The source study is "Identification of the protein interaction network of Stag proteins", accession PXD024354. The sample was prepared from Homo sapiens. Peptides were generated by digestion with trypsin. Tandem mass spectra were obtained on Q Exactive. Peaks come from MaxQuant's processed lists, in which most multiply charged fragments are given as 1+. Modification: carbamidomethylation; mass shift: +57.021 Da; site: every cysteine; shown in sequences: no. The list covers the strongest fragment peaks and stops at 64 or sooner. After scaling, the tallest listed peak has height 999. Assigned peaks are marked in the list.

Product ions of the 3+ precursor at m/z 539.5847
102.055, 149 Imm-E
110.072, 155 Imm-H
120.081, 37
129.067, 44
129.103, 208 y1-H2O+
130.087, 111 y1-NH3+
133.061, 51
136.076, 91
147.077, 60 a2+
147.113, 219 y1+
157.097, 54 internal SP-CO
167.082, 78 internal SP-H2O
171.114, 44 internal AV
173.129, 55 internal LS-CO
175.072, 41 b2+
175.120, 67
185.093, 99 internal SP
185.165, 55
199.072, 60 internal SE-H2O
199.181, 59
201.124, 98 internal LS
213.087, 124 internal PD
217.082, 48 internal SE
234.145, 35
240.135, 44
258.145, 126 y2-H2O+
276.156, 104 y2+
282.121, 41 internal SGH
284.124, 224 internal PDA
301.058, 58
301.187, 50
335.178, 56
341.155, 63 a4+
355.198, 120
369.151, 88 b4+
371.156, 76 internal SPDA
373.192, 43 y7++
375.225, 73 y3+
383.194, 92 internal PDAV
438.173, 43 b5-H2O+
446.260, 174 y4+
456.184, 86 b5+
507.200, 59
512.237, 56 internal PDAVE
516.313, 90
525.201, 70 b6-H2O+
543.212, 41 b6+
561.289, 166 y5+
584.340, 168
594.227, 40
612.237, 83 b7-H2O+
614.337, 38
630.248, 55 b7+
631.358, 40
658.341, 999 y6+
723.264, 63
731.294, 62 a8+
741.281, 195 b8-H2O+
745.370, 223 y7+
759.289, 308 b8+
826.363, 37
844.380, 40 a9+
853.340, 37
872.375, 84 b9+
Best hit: SSGHSSSELSPDAVEK
ID confidence: 99%
Could also be: none close
PTMs: none
Formula: C65H105N19O29